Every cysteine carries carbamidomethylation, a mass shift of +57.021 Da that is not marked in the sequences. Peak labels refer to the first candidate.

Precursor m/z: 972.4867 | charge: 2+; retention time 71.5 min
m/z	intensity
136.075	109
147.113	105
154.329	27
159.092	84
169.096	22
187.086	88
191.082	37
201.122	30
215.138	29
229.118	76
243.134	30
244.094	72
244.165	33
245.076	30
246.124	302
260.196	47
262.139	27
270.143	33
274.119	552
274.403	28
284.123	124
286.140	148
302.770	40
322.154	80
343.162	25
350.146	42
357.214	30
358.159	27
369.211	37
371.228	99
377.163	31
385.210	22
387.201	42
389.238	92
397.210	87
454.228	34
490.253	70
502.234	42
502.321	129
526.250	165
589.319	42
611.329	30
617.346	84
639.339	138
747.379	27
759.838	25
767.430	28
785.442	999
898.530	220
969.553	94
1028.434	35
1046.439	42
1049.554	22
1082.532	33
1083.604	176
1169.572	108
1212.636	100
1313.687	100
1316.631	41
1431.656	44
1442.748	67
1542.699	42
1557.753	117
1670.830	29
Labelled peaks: 147.113 is y1 +K, 260.196 is y2 +L, 389.238 is y3 +E, 502.321 is y4 +I, 617.346 is y5 +D, 785.442 is y7 +PA, 898.530 is y8 +L, 969.553 is y9 +A, 1083.604 is y10 +N, 1212.636 is y11 +E, 1313.687 is y12 +T, 1442.748 is y13 +E, 1557.753 is y14 +D, 1670.830 is y15 +L, 274.119 is b2 +SW, 387.201 is b3 +L, 502.234 is b4 +D, 1046.439 is b9, 371.228 is y3-H2O, 767.430 is y7-H2O, 1028.434 is b9-H2O, 246.124 is a2, 169.096 is int(PA), 201.122 is int(LD-CO), 215.138 is int(IE-CO), 229.118 is int(LD), 243.134 is int(IE), 244.094 is int(EN), 245.076 is int(DE), 284.123 is int(PAD), 358.159 is int(LDE), 397.210 is int(LPAD), 526.250 is int(PADIE), 159.092 is W immonium
Proposed peptide: SWLDETENALPADIELK (secure, 99%)
Modifications: none; Chemical formula: C86H134N20O31; Precursor error: +3.3 ppm; Matched intensity: 74%; Bonds covered: 14 of 16; Protein match: Muscle-specific protein 300 kDa (Msp300, M9MRD1); Location: 4620-4636; Neutral mass: 1942.959 Da

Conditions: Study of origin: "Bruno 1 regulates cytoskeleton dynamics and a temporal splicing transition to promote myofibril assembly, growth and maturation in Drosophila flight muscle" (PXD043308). Sample source (organism): Drosophila melanogaster. The peptides result from digestion with trypsin. How were the spectra acquired? On Q Exactive HF, using HCD.